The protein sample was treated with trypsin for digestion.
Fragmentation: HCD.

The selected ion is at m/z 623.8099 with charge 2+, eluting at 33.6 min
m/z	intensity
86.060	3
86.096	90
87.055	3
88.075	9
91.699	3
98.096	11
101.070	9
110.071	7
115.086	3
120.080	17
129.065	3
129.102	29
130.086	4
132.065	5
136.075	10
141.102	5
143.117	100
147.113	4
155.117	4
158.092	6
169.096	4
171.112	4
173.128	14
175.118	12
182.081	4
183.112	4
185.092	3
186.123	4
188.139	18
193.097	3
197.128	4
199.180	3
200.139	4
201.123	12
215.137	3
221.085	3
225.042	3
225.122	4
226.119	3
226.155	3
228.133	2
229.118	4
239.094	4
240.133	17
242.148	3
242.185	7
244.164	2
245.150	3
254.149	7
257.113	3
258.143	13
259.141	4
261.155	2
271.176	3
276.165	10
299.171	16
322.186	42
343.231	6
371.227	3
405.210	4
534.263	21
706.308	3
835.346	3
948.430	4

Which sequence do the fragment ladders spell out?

The precursor is at m/z 623.8099, its charge is 2+, and its neutral mass is 1245.605 Da.

y ions in order from the C-terminus, measured from water plus a proton (19.018):
y1 175.118: +156.100 = R
y2 322.186: +147.068 = F
y4 534.263: +212.077 = a gap, perhaps D + P
y6 706.308: +172.045 = a gap, perhaps D + G
y7 835.346: +129.038 = E
y8 948.430: +113.084 = L/I
Last y -> MH+ (whole peptide): 298.18 = a stretch of undetermined residues

b ladder, read from the N-terminal end, beginning with a proton (1.007):
b1 171.112: +170.105 = L/I with the terminal +57.02
b2 299.171: +128.059 = Q

Result: (+57.02)-LQLE(172.045 Da)(212.077 Da)FR, incomplete where a mass is shown. L = Leu or Ile.

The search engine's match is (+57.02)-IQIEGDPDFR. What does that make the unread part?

- GD: calculated 172.048, observed 172.045
- PD: calculated 212.080, observed 212.077
Total: 1245.599 Da calculated, 1245.605 Da from the precursor.

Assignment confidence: 0.90
Annotation: 175.118 (y1 +R) | 322.186 (y2 +F) | 534.263 (y4 +PD) | 706.308 (y6 +GD) | 835.346 (y7 +E) | 948.430 (y8 +I) | 171.112 (b1 +(+57.02)-I) | 299.171 (b2 +Q) | 158.092 (y1-NH3) | 143.117 (a1) | 271.176 (a2) | 242.148 (QI internal) | 86.096 (immonium L/I) | 101.070 (immonium Q) | 120.080 (immonium F)